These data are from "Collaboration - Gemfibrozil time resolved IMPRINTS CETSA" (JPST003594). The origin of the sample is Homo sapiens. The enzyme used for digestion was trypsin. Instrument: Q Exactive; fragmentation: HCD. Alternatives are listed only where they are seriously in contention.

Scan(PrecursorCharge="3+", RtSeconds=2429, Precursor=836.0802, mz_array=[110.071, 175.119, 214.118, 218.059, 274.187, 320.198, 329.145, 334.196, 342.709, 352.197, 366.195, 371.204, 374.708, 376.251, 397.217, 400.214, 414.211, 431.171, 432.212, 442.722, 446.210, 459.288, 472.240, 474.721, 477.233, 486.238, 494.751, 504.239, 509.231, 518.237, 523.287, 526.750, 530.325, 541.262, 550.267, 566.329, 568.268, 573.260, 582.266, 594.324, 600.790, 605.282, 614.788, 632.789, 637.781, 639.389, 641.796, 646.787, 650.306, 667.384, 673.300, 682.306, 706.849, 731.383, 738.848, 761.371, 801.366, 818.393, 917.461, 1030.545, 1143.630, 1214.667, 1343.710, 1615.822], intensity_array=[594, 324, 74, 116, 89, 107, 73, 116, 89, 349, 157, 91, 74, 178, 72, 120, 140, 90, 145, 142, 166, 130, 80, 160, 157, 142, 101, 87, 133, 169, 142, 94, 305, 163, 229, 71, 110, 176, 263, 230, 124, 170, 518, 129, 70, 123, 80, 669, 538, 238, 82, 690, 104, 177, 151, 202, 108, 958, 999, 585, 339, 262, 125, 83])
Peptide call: (+304.21)-AM(+15.99)AHC(+57.02)GSQEALIVGGVGC(+57.02)NVR (99%)
Modified residues: a TMTpro tag on the N-terminus, oxidation on M2, carbamidomethylation on C5 and carbamidomethylation on C18 | Formula: C96[13C]7H173N31[15N]2O33S3 | Precursor error: -0.9 ppm | Cleavages seen: 17 of 20 | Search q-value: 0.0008 | Source protein: tRNA N6-adenosine threonylcarbamoyltransferase (OSGEP, Q9NPF4) | Residues: 248-268 | Protein's organism: Homo sapiens | Observed mass: 2505.219 Da
Peak identities: H immonium = 110.071; y1 = 175.119; NV internal = 214.118; C(+57.02)G internal = 218.059; y2 = 274.187; QEA internal = 329.145; b4²⁺ = 366.195; y3-NH3 = 371.204; b1 = 376.251; VGC(+57.02)N internal = 431.171; b5²⁺ = 446.210; b2-CH4SO = 459.288; b6²⁺ = 474.721; b7-H2O²⁺ = 509.231; b7²⁺ = 518.237; b2 = 523.287; b3-CH4SO = 530.325; a3 = 566.329; b8-H2O²⁺ = 573.260; b8²⁺ = 582.266; b3 = 594.324; y5 = 605.282; b9-H2O²⁺ = 637.781; b9²⁺ = 646.787; b4-CH4SO = 667.384; b10-H2O²⁺ = 673.300; b10²⁺ = 682.306; b4 = 731.383; b11²⁺ = 738.848; y7 = 761.371; y8-NH3 = 801.366; y8 = 818.393; y9 = 917.461; y10 = 1030.545; y11 = 1143.630; y12 = 1214.667; y13 = 1343.710; y16 = 1615.822